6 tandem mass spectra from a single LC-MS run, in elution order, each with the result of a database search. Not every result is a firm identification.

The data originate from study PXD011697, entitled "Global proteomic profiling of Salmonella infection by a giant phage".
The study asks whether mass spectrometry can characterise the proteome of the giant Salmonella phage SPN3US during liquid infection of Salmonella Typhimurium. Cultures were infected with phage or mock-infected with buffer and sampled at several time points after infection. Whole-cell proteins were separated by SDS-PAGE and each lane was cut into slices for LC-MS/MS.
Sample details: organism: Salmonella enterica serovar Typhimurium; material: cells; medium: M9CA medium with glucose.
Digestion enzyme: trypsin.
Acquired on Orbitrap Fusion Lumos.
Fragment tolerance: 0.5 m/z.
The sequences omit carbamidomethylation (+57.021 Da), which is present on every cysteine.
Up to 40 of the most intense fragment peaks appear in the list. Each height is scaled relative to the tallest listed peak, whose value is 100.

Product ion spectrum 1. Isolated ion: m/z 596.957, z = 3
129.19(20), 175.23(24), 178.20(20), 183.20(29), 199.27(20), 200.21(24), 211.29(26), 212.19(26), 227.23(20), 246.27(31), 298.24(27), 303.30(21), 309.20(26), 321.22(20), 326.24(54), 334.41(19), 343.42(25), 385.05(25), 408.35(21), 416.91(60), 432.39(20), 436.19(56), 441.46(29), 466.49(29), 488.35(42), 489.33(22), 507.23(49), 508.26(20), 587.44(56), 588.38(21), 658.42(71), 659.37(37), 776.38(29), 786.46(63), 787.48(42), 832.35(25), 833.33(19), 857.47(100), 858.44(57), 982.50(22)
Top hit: PEGYHTLTLTQDEQR via the M+1 peak
Confidence in the match: low
Fragment matches: b9^2 = 507.23, b8-18^2 = 441.46, y6 = 776.38, b6^2 = 343.42, y1 = 175.23, y2 = 303.30, b2 = 227.23, y3 = 432.39

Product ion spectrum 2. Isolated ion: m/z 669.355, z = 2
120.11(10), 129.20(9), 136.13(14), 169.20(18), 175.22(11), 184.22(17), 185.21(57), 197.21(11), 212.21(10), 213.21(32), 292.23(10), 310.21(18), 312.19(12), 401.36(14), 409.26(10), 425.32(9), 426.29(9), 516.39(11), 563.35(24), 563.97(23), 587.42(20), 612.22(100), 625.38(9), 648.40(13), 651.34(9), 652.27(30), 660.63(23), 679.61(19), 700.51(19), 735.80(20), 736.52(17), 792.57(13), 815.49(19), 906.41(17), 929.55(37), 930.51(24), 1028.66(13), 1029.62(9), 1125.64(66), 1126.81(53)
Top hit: N(deam)PPVNDLADIIR
Confidence in the match: high
Fragment matches: y11^2 = 612.22, y10 = 1125.64, a2 = 185.21, y10 iso1 = 1126.81, y8 = 929.55, b2 = 213.21, y10^2 = 563.35, y8 iso1 = 930.51, parent-18^2 = 660.63, y5 = 587.42, y6 = 700.51, y7 = 815.49, b3 = 310.21, y3 = 401.36, y9 = 1028.66, y4 = 516.39, y1 = 175.22, b4 = 409.26, b3-18 = 292.23, y9 iso1 = 1029.62

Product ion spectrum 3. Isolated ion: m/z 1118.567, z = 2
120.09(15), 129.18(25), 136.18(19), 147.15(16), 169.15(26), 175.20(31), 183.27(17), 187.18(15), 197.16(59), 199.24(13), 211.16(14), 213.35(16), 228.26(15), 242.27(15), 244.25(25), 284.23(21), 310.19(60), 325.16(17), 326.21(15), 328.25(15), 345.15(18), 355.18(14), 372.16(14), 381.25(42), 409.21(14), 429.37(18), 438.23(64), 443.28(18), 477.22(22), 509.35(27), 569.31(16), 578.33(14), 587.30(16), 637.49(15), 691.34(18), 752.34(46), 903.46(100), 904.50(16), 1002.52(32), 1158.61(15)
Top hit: (+26)-VALAGAQDYYGVVPDLTCLGK
Confidence in the match: high
Fragment matches: y8 = 903.46, b5 = 438.23, b3 = 310.19, b2 = 197.16, b8 = 752.34, b4 = 381.25, y9 = 1002.52, b6 = 509.35, a2 = 169.15, y1-18 = 129.18, y4 = 477.22, imm. Y = 136.18, y6 = 691.34, y1 = 147.15, y8 iso1 = 904.50, y2-17 = 187.18, b7 = 637.49, y11 = 1158.61, y5 = 578.33

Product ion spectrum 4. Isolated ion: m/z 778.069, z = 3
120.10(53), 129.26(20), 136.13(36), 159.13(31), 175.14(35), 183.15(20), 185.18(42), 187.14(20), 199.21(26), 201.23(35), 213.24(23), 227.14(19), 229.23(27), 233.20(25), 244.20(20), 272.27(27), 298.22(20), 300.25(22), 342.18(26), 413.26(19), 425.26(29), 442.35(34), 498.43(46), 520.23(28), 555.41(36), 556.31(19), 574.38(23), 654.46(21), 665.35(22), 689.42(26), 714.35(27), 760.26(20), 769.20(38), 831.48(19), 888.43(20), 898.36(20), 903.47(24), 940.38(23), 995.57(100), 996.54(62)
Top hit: M(ox)TGGGFGGCVVALIPEDLVPAVR via the M+1 peak
Confidence in the match: high
Fragment matches: y9 = 995.57, y9 iso1 = 996.54, imm. F = 120.10, y9^2 = 498.43, y1 = 175.14, y4 = 442.35, y4-17 = 425.26, b11^2 = 520.23, b10 = 940.38, y6 = 654.46, y8 = 898.36

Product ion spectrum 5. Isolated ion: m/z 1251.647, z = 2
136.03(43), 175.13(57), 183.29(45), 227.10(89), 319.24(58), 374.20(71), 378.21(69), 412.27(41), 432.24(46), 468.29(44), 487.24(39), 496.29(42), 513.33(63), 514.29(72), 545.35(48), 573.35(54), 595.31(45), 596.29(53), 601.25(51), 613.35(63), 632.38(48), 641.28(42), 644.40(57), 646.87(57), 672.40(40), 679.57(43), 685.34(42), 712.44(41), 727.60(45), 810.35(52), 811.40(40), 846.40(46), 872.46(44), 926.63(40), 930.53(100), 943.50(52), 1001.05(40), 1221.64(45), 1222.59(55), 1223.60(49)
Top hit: VN(deam)GELVDASDLIENDATLSIITAK
Confidence in the match: moderate
Fragment matches: b5 = 514.29, b6 = 613.35, y3 = 319.24, b6-17 = 596.29, y5 = 545.35, y6 = 632.38, y8 = 846.40, y4 = 432.24, b6-18 = 595.31, b5-18 = 496.29

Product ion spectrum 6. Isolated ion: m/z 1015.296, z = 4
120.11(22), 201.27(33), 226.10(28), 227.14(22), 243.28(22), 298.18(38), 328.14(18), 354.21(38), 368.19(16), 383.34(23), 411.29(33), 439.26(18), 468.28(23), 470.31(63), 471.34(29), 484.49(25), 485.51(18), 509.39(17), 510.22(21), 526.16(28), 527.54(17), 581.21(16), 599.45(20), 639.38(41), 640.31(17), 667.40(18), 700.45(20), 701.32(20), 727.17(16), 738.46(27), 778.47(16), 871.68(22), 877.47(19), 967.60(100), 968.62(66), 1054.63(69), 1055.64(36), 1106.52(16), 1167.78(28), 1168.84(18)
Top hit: none found